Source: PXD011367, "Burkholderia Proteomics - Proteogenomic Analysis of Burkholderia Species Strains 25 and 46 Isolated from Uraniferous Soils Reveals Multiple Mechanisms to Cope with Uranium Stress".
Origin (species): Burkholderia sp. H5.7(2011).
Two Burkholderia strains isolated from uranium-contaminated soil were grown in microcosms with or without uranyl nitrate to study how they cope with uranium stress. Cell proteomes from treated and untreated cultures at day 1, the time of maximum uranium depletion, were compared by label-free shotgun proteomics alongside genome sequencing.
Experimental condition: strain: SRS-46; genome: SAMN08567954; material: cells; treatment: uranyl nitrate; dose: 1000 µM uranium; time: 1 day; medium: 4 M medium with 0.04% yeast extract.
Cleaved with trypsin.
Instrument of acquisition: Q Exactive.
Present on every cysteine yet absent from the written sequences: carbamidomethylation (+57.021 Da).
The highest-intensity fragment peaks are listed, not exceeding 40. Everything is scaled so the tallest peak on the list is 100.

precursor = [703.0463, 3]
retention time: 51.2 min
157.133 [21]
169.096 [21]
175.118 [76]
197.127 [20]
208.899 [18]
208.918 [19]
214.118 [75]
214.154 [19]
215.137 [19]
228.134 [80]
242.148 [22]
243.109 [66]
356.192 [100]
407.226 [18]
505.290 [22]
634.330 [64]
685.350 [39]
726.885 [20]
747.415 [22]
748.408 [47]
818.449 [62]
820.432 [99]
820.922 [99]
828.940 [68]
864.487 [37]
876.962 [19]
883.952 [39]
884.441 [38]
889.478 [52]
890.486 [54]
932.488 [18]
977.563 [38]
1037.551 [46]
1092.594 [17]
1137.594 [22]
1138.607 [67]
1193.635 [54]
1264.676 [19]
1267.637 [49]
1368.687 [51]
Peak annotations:
  175.12 y1+
  228.13 b2+
  356.19 b3+
  505.29 y4+
  634.33 y5+
  747.42 y6+
  818.45 y7+
  889.48 y8+
  890.49 y8+ isotope
  1137.59 y10+
Hits:
- INQIGTLTETFAAIEMAKR (0.99)
Modifications: none
Formula: C92H155N25O29S
Precursor error: +1.3 ppm
Backbone bonds with an ion: 9 of 18
Protein match: Enolase (eno, A0AA88Z326)
Measured neutral mass: 2106.117 Da
Stretches of unproven order: I1-N2, I4-E9, T10-F11, M16-K18